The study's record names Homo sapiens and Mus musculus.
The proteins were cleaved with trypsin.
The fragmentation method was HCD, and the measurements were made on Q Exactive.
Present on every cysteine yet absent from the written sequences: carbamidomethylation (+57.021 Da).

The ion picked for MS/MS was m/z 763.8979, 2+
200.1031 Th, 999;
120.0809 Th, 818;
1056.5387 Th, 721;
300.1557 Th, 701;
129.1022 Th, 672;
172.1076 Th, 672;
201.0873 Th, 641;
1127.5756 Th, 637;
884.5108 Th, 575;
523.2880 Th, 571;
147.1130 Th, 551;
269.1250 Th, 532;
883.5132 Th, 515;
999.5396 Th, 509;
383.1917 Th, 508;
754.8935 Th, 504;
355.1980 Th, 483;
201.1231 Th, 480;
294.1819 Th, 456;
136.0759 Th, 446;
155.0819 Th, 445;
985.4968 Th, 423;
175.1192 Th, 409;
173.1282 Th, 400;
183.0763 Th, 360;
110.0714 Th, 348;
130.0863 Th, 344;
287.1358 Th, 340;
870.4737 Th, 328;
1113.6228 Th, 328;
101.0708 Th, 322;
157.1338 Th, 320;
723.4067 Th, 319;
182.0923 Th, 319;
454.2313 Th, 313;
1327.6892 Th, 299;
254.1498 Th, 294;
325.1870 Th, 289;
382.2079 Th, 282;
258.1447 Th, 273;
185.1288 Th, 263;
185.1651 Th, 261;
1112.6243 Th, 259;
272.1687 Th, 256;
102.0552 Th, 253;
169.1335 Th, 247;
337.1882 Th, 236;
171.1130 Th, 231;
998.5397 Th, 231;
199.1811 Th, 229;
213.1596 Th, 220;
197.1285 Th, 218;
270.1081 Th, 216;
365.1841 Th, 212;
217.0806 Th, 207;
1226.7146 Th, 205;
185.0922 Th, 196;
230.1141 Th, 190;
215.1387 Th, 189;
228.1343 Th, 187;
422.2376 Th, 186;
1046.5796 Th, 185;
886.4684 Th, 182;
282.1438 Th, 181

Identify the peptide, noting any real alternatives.
QASLAADFSITQFK (high, 99%)

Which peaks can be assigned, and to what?
147.1130 y1, 294.1819 y2, 422.2376 y3, 523.2880 y4, 723.4067 y6, 870.4737 y7, 985.4968 y8, 1056.5387 y9, 1127.5756 y10, 1327.6892 y12, 200.1031 b2, 287.1358 b3, 129.1022 y1-H2O, 130.0863 y1-NH3, 182.0923 b2-H2O, 183.0763 b2-NH3, 269.1250 b3-H2O, 270.1081 b3-NH3, 382.2079 b4-H2O, 383.1917 b4-NH3, 454.2313 b5-NH3, 101.0708 a1, 172.1076 a2, 754.8935 precursor-H2O++, 157.1338 internal-LA-CO, 173.1282 internal-SL-CO, 185.1288 internal-LA, 197.1285 internal-IT-H2O, 201.1231 internal-SL, 215.1387 internal-IT, 230.1141 internal-TQ, 120.0809 imm F

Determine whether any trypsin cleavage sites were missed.
No missed cleavages.